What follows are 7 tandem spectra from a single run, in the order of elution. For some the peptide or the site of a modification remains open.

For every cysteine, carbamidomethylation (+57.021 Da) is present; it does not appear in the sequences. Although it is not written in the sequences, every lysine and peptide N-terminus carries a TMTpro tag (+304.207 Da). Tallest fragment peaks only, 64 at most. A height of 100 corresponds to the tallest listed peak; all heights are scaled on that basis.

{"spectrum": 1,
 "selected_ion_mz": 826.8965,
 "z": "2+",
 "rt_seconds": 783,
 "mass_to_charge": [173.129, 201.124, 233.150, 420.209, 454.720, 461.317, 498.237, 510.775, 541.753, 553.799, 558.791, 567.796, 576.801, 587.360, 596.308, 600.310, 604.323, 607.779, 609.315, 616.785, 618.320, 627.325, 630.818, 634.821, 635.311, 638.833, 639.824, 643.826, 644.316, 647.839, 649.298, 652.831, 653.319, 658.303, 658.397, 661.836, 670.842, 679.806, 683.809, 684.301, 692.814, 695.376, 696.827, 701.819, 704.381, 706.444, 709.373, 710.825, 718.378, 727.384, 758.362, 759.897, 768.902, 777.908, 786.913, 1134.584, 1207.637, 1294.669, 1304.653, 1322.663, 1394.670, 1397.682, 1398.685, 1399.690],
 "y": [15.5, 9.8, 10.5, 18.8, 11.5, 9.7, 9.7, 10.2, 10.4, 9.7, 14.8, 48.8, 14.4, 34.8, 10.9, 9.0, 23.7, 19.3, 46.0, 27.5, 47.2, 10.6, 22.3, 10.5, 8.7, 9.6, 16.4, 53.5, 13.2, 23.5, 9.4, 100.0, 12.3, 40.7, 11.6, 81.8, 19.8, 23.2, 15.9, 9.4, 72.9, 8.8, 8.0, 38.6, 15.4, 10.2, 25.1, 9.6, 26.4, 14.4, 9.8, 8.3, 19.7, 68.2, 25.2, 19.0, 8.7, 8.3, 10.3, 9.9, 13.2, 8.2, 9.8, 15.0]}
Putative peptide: RGSATSSS(+79.97)NTSLT
Confidence: 0.35
Not ruled out: RGSATSS(+79.97)SNTSLT (confidence 0.30); RGSATS(+79.97)SSNTSLT (confidence 0.20); RGS(+79.97)ATSSSNTSLT (confidence 0.05)
The fragments leave the site open.
Observed mass: 1651.778 Da
Peak identities (top candidate):
661.836	b_11-H3PO4²⁺
777.908	prec-H3PO4²⁺
567.796	b_9-H3PO4²⁺
618.320	b_10-H3PO4²⁺
658.303	b_10-H2O²⁺
701.819	b_11-H2O²⁺
587.360	b_3-H2O
616.785	b_9²⁺
718.378	b_12-H3PO4²⁺
607.779	b_9-H2O²⁺
1134.584	b_9-H3PO4
658.397	b_4-H2O
233.150	y_2
510.775	b_8-H3PO4²⁺
1322.663	b_11-H3PO4
758.362	b_12-H2O²⁺
461.317	b_1
710.825	b_11²⁺

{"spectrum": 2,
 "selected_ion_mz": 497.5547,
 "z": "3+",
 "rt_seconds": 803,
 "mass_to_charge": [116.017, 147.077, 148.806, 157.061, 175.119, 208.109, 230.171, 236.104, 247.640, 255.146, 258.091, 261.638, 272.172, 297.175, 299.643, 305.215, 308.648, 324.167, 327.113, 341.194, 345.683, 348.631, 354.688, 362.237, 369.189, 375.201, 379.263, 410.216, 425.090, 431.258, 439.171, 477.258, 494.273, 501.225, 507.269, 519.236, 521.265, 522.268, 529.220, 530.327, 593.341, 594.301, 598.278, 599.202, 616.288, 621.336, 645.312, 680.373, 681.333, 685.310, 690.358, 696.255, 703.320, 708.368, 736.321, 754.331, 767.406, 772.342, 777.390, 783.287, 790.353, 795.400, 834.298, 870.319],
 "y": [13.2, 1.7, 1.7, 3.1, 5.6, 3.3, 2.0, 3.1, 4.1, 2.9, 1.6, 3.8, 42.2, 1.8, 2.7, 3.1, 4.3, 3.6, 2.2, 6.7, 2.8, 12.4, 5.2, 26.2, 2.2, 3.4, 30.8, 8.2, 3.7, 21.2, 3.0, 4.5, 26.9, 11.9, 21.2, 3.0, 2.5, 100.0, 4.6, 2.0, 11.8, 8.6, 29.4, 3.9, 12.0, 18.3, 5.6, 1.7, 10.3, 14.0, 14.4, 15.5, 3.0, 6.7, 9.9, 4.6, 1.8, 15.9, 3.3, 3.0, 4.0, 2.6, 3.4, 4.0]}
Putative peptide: GCVSSPCS(+79.97)PR
Confidence: 0.99
Formula: C50[13C]7H97N16[15N]2O22PS2
Precursor mass error: +2.9 ppm
Observed mass: 1489.642 Da
Peak identities:
522.268	b_2
272.172	y_2
598.278	y_5-H3PO4
494.273	a_2
362.237	b_1
621.336	b_3
772.342	y_7-H3PO4
696.255	y_5
690.358	b_4-H2O
685.310	y_6-H3PO4
348.631	y_5²⁺
501.225	y_4-H3PO4
593.341	a_3
708.368	b_4
341.194	y_3-H3PO4
175.119	y_1
870.319	y_7
599.202	y_4
425.090	internal PCS(+79.97)
777.390	b_5-H2O
305.215	cleaved tag
783.287	y_6
439.171	y_3
255.146	y_2-NH3
299.643	y_5-H3PO4²⁺
795.400	b_5
767.406	a_5
680.373	a_4
258.091	internal PC

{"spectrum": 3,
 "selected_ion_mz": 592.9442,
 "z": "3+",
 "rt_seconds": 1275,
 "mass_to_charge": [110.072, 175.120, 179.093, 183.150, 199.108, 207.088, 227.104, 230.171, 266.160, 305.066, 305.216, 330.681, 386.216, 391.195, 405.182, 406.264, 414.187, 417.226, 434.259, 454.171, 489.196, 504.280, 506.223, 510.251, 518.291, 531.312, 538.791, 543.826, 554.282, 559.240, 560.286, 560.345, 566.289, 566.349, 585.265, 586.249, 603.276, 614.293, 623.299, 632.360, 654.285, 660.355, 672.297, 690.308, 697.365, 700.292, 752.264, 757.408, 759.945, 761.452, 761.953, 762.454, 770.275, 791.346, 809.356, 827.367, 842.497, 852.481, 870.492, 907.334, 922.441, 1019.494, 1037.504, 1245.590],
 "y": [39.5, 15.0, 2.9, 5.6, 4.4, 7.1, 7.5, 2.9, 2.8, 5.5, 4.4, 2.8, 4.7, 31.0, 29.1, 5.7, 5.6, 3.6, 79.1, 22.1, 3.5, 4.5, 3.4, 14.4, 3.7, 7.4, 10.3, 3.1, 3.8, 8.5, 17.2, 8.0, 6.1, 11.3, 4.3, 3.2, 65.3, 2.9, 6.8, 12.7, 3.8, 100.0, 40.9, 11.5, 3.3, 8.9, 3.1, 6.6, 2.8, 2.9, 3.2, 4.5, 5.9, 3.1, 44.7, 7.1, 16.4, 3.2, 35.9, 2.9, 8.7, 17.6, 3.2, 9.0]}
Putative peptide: EPEPLHS(+79.97)PDSER
Confidence: 0.99
Formula: C66[13C]7H115N18[15N]2O29P
Precursor mass error: +3.1 ppm
Observed mass: 1775.811 Da
Peak identities:
660.355	b_3
434.259	b_1
603.276	y_5
809.356	y_7-H3PO4
110.072	imm. H
870.492	b_5
391.195	y_3
405.182	y_7-H3PO4²⁺
454.171	y_7²⁺
1019.494	y_9-H3PO4
560.286	prec-H3PO4³⁺
842.497	a_5
175.120	y_1
510.251	y_9-H3PO4²⁺
632.360	a_3
538.791	b_7-H3PO4²⁺
1245.590	y_11-H3PO4
922.441	y_8-H3PO4
559.240	y_9²⁺
227.104	internal PE
531.312	b_2
623.299	y_11-H3PO4²⁺
757.408	b_4
770.275	y_6
406.264	a_1
305.066	internal HS(+79.97)
504.280	b_6²⁺
199.108	internal PE-CO
305.216	cleaved tag
585.265	y_5-H2O
489.196	y_4-NH3
506.223	y_4
852.481	b_5-H2O
586.249	y_5-NH3
752.264	y_6-H2O
907.334	y_7

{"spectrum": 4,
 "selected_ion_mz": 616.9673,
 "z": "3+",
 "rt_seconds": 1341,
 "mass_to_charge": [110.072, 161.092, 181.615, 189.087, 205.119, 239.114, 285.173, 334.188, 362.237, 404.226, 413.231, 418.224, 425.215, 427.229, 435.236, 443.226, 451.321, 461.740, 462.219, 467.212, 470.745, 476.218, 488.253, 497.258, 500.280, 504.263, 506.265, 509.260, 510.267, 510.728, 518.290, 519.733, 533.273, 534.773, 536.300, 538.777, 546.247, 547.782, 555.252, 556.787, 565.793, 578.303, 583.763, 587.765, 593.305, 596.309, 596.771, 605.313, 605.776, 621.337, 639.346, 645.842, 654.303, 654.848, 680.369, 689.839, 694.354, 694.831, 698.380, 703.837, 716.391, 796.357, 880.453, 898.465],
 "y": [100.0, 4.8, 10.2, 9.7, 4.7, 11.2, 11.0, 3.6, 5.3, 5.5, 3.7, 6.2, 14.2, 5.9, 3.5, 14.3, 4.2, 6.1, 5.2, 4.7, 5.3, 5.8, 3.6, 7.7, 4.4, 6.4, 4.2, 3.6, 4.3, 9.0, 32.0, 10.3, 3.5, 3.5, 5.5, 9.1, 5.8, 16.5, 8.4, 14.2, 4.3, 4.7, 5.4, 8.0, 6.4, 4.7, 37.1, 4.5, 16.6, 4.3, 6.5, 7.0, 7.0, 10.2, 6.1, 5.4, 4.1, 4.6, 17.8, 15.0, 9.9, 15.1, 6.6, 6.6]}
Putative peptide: GSS(+79.97)PTHSATPVHTSV
Confidence: 0.70
Not ruled out: GSSPT(+79.97)HSATPVHTSV (confidence 0.15); GS(+79.97)SPTHSATPVHTSV (confidence 0.10)
The fragments leave the site open.
Observed mass: 1847.880 Da
Peak identities (top candidate):
110.072	imm. H
596.771	b_9-H2O²⁺
518.290	b_3-H3PO4
605.776	b_9²⁺
796.357	b_5-H2O
703.837	b_11²⁺
443.226	y_4
556.787	b_9-H3PO4²⁺
425.215	y_4-H2O
239.114	internal TH
519.733	b_7²⁺
654.848	b_11-H3PO4²⁺
716.391	b_5-H3PO4
189.087	internal TS
510.728	b_7-H2O²⁺
555.252	b_8²⁺
654.303	b_10²⁺
880.453	y_9-H2O
898.465	y_9
639.346	y_6
427.229	b_6-H3PO4²⁺
546.247	b_8-H2O²⁺
476.218	b_6²⁺
362.237	b_1
470.745	b_7-H3PO4²⁺
161.092	internal TS-CO
467.212	b_6-H2O²⁺
205.119	y_2
694.831	b_11-H2O²⁺
605.313	b_10-H3PO4²⁺
621.337	y_6-H2O
506.265	b_8-H3PO4²⁺
334.188	internal PVH
509.260	y_10-H2O²⁺
435.236	internal TPVH

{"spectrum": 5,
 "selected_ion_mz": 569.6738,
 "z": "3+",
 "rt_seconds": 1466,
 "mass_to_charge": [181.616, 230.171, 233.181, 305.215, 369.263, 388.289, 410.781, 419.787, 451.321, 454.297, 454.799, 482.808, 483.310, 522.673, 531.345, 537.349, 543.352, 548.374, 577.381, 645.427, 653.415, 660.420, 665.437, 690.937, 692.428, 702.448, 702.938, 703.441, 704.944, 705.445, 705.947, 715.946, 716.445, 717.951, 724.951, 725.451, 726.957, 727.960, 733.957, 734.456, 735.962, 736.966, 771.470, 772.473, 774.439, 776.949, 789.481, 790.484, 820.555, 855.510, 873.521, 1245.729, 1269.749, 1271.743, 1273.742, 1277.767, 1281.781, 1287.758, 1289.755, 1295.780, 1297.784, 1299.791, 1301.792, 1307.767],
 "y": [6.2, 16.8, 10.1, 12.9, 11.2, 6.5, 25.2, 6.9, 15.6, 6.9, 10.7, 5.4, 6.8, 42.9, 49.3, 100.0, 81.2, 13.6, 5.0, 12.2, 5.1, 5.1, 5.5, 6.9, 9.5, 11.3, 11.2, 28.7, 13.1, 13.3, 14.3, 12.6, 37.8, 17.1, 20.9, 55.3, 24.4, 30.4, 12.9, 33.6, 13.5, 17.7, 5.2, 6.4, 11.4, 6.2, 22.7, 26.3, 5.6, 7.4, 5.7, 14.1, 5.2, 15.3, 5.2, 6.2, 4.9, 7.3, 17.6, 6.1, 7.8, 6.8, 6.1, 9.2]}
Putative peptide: KT(+79.97)SGPPK
Confidence: 0.95
Formula: C55[13C]21H131N12[15N]6O22P
Precursor mass error: +2.7 ppm
Observed mass: 1706.000 Da
Peak identities:
531.345	y_2-NH3
410.781	b_2-H3PO4²⁺
789.481	y_5
451.321	y_1
548.374	y_2
305.215	cleaved tag
645.427	y_3
702.448	y_4
369.263	b_1²⁺
454.297	b_3-H3PO4²⁺
820.555	b_2-H3PO4
482.808	b_4-H3PO4²⁺
771.470	y_5-H2O

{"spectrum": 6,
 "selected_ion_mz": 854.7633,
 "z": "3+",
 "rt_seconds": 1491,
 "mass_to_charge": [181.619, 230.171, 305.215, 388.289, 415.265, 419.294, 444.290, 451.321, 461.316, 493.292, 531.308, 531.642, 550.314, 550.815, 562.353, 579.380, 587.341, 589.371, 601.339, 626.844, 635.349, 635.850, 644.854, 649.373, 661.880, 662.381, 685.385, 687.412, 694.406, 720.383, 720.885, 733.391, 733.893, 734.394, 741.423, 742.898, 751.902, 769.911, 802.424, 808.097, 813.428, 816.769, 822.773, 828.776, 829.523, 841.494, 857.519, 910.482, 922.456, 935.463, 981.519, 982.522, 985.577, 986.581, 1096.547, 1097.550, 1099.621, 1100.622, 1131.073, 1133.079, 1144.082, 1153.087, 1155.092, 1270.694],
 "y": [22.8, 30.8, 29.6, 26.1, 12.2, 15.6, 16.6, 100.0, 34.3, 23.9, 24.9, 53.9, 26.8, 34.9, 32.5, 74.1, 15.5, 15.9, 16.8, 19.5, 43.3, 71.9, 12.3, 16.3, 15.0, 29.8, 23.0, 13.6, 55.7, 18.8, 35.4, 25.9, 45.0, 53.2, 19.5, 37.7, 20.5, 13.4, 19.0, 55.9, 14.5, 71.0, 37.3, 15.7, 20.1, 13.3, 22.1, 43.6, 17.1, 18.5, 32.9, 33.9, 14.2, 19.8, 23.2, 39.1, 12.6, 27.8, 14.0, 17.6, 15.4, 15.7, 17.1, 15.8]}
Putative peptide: RPEAVQNTS(+79.97)VDASEDQK
Confidence: 0.85
Not ruled out: RPEAVQNT(+79.97)SVDASEDQK (confidence 0.10)
The fragments leave the site open.
Formula: C91[13C]14H175N26[15N]4O41P
Precursor mass error: +2.4 ppm
Observed mass: 2561.268 Da
Peak identities (top candidate):
451.321	y_1
579.380	y_2
694.406	y_3
910.482	y_5
635.349	b_9-H3PO4²⁺
550.815	b_7²⁺ 13C
461.316	b_1
982.522	y_6 13C
981.519	y_6
562.353	y_2-NH3
305.215	cleaved tag
550.314	b_7²⁺
493.292	b_6²⁺
1096.547	y_7
857.519	b_5
829.523	a_5
741.423	b_4-NH3
985.577	b_6
687.412	b_3
1099.621	b_7

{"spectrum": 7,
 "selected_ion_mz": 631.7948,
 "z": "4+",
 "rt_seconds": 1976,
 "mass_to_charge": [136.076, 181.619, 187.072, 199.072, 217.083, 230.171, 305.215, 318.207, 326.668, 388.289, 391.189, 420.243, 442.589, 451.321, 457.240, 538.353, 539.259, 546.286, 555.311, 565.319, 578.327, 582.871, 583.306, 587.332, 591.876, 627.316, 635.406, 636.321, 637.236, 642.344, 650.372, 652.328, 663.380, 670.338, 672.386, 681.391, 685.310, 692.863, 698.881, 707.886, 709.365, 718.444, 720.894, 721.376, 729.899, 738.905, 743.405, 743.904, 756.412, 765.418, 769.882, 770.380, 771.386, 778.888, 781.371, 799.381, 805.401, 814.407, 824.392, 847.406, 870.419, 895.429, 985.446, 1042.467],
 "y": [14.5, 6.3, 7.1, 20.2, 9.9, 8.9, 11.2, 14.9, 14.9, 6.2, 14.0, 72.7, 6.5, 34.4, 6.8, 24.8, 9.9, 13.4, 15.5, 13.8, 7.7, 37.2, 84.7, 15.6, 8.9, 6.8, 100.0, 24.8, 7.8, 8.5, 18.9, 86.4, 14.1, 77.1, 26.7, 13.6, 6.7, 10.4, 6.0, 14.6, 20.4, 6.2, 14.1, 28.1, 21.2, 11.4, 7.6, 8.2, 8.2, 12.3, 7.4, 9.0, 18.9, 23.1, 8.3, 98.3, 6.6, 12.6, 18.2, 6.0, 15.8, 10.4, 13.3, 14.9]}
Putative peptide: DYSEADGLS(+79.97)ERTT(+79.97)PSK
Confidence: 0.60
Not ruled out: DYSEADGLSERT(+79.97)T(+79.97)PSK (confidence 0.35); DYSEADGLS(+79.97)ERT(+79.97)TPSK (confidence 0.05)
The fragments leave the site open.
Observed mass: 2523.150 Da
Peak identities (top candidate):
635.406	y_3
799.381	b_4
652.328	b_3-H2O
583.306	b_2
670.338	b_3
420.243	b_1
451.321	y_1
721.376	y_10-H3PO4²⁺
636.321	y_8-H3PO4²⁺
538.353	y_2
778.888	y_11-H3PO4²⁺
199.072	internal SE-H2O
771.386	a_4
870.419	b_5
555.311	a_2
318.207	y_3²⁺
1042.467	b_7
136.076	imm. Y
985.446	b_6
814.407	y_12-H3PO4²⁺
305.215	cleaved tag
692.863	y_9-H3PO4²⁺
217.083	internal SE
642.344	a_3
781.371	b_4-H2O
187.072	internal AD
685.310	y_8²⁺
718.444	y_4-H3PO4

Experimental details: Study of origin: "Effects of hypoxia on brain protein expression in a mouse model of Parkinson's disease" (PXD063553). Sample from Mus musculus. Experimental condition: strain: C57BL/6J; material: substantia nigra; extract: phosphopeptide enrichment (Fe-NTA); method: TMTpro multiplex, Orbitrap LC-MS/MS; mixed conditions: alpha-synuclein monomer or preformed fibril injection, normoxia (21% oxygen) or hypoxia (11% oxygen). Protein cleavage by trypsin. Ion dissociation was performed by HCD.